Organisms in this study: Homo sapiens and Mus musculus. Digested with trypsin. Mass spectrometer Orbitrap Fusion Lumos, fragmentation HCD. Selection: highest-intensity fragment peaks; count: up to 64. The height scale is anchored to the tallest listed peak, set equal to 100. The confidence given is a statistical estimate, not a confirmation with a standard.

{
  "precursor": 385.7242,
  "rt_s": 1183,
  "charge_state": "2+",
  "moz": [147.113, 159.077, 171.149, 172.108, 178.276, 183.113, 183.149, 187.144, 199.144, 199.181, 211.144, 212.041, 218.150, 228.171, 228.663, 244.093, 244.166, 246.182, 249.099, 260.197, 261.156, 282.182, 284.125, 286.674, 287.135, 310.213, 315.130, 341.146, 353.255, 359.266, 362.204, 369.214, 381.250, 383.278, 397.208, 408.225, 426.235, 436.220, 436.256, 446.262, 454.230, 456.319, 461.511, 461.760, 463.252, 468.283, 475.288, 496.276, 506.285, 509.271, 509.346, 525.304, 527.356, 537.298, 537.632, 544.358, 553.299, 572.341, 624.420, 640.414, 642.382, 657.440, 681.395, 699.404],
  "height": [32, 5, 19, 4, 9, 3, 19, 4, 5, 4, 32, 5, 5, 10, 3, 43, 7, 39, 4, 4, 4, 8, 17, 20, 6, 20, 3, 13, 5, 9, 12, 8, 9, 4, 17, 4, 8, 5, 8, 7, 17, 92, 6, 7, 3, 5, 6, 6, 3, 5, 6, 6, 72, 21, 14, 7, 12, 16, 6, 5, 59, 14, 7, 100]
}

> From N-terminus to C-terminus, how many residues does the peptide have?
The peptide is 8 residues long.

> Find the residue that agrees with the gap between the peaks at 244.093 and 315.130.
The gap comes to 71.037. The residue that fits is alanine (A), residue mass 71.037.

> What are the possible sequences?
AGDAPLVK
Assignment confidence: 99%

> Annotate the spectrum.
y7+ 699.404, y4+ 456.319, y5+ 527.356, y6+ 642.382, b3+ 244.093, y2+ 246.182, internal PL 211.144, y1+ 147.113, internal PLV 310.213, internal PL-CO 183.149, internal DAPL 397.208, internal DAP 284.125, internal GDAP 341.146, y2-H2O+ 228.171, y3+ 359.266, internal APLV 381.250, internal APL 282.182, y7-H2O+ 681.395, a4+ 287.135, y4++ 228.663, b4+ 315.130